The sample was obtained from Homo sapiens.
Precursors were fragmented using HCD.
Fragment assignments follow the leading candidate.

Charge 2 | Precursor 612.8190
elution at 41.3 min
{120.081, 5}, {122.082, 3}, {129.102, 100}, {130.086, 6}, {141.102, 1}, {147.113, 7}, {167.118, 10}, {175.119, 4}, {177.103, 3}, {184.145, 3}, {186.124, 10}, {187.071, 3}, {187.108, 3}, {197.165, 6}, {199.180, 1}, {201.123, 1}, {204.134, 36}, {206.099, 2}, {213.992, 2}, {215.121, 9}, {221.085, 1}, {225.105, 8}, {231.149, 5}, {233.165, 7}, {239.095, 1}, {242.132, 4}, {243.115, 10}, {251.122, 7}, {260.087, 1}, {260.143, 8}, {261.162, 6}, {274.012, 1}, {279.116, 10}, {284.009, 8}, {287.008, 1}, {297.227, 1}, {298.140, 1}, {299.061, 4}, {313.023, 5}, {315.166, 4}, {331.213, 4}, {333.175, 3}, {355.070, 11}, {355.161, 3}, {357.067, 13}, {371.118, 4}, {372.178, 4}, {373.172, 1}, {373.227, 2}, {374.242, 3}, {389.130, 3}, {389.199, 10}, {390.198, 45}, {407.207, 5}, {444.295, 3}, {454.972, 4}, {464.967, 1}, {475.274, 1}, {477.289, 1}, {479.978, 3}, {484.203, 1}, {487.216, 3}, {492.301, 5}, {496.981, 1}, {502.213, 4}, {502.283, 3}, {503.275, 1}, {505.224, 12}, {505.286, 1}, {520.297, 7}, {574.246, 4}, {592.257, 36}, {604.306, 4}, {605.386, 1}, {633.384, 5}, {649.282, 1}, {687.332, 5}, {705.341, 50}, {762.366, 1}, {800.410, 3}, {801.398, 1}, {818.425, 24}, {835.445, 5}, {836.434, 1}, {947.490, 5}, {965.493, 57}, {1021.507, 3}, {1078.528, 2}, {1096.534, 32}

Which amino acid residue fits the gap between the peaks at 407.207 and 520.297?
The spacing of 113.090 matches leucine or isoleucine (L/I), whose residue mass is 113.084.

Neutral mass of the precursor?
From (m/z − 1.00728) × 2 we get 1223.623 Da.

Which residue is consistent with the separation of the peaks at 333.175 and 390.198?
gap=57.023; residue=glycine (G); residue mass=57.021

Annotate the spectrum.
y1 147.113 | y2 204.134 | y3 333.175 | y4 390.198 | y5 505.224 | y6 592.257 | y7 705.341 | y8 818.425 | y9 965.493 | y10 1096.534 | b2 260.143 | b3 407.207 | b4 520.297 | b5 633.384 | b7 835.445 | b9 1021.507 | b10 1078.528 | y1-H2O 129.102 | y1-NH3 130.086 | y2-H2O 186.124 | y2-NH3 187.108 | y3-H2O 315.166 | y4-NH3 373.172 | y5-H2O 487.216 | y6-H2O 574.246 | y7-H2O 687.332 | y8-H2O 800.410 | y8-NH3 801.398 | y9-H2O 947.490 | b2-H2O 242.132 | b2-NH3 243.115 | b3-H2O 389.199 | b4-H2O 502.283 | a4 492.301 | a5 605.386 | precursor-NH3++ 604.306 | internal GE 187.071 | internal LS 201.123 | internal FI-CO 233.165 | internal MF-CO 251.122 | internal SDG 260.087 | internal FI 261.162 | internal MF 279.116 | internal FIL 374.242 | internal SDGE 389.130 | internal MFIL 505.286 | immonium F 120.081

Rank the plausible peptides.
* KMFILSDGEGK - 99%

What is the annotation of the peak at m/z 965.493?
For m/z 965.493, the assignment is y9: the last 9 residues (FILSDGEGK), charge 1+.